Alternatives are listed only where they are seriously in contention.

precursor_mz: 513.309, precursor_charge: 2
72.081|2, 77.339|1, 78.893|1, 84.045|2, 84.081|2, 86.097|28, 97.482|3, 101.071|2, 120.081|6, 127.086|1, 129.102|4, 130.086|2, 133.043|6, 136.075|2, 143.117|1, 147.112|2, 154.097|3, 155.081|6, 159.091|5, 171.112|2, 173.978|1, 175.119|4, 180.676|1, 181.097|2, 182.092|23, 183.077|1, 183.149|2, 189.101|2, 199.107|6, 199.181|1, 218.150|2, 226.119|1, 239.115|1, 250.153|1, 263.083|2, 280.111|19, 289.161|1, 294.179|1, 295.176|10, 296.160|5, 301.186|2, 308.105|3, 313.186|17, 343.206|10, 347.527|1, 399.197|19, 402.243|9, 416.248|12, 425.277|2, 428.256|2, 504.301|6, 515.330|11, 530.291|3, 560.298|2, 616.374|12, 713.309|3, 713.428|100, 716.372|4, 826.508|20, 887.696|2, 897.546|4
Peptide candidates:
1. QALPTIINR	near certain
PTMs: none | Elemental formula: C45H80N14O13 | Calculated mass: 1024.6029 Da | Intensity explained: 65%
Assigned peaks: y6 713.43 | imm. L/I 86.10 | b2-H2O 182.09 | y7 826.51 | b3 313.19 | y5 616.37 | y4 515.33 | b3-H2O 295.18 | y3 402.24 | int(PT) 199.11 | parent-H2O++ 504.30 | b3-NH3 296.16 | y1 175.12 | y8 897.55 | int(PT-CO) 171.11 | imm. Q-NH3 84.05 | a1 101.07 | int(PT-H2O) 181.10 | int(LPTI) 425.28 | y2 289.16 | b2-NH3 183.08

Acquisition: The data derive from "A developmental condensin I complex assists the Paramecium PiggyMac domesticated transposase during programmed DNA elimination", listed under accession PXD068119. The sample under study is from Paramecium tetraurelia. Proximity-labelled proteins separated in gel; plugs destained, reduced (DTT), alkylated (IAA), trypsin digested, ZipTip desalted; nano-LC C18 98-min gradient on Q Exactive Plus, positive mode, Top20 HCD DDA. Digested with trypsin.